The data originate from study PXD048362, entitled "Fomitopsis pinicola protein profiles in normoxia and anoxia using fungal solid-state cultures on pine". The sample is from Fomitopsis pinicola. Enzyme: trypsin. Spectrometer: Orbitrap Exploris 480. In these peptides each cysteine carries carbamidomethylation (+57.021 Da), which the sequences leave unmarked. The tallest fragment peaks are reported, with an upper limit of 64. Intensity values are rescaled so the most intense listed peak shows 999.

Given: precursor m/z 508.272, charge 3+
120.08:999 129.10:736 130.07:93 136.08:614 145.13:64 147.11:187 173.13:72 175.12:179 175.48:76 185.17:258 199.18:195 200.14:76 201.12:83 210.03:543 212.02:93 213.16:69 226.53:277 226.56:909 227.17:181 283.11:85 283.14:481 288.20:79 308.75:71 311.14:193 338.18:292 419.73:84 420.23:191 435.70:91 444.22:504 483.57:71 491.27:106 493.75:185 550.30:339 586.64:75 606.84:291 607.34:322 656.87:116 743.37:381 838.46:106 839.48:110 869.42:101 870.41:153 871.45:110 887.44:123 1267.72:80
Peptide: FYILVPDNETRR
Certainty: high, 99%
Runners-up: none
Mods: none | Calculated monoisotopic mass: 1521.7940 Da | Share of listed intensity explained: 53% | Measured neutral mass: 1521.794 Da
Peak assignments:
120.08,imm. F
136.08,imm. Y
444.22,y7(2+)
283.14,a2
550.30,y9(2+)
607.34,y10(2+) isotope
338.18,y5(2+)
606.84,y10(2+)
185.17,internal LV-CO
199.18,internal IL-CO
311.14,b2
493.75,y8(2+)
227.17,internal IL
175.12,y1
870.41,y7-NH3
887.44,y7
869.42,y7-H2O
435.70,y7-NH3(2+)
213.16,internal LV